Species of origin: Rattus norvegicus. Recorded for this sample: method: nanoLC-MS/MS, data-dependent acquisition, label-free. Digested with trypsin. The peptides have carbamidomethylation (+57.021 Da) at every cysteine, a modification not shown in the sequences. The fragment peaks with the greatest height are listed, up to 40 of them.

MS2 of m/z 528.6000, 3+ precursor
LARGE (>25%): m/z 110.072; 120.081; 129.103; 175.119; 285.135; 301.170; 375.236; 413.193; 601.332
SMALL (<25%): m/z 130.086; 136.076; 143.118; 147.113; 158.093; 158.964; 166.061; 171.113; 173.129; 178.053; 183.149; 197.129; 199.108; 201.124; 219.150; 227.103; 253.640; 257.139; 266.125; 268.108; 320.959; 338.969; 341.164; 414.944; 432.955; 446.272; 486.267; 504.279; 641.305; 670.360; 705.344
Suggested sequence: FHQLDIDNPQ(+0.98)SIR, probability 99%
Elemental formula: C69H106N20O23 | Monoisotopic mass: 1582.7740 Da | Bonds covered: 7 of 12 | Residues whose order the peaks leave open: F1-H2, L4-D5, I6-N8, S11-I12
Fragment annotation:
Imm-H 110.072
Imm-F 120.081
y1-NH3 158.093
internal SI-CO 173.129
y1 175.119
internal PQ(+0.98)-CO 199.108
internal SI 201.124
internal PQ(+0.98) 227.103
a2 257.139
internal HQ 266.125
b2 285.135
y5^2 301.170
y3 375.236
b3 413.193
y4-H2O 486.267
y4 504.279
y5 601.332
b5 641.305
b12^2 705.344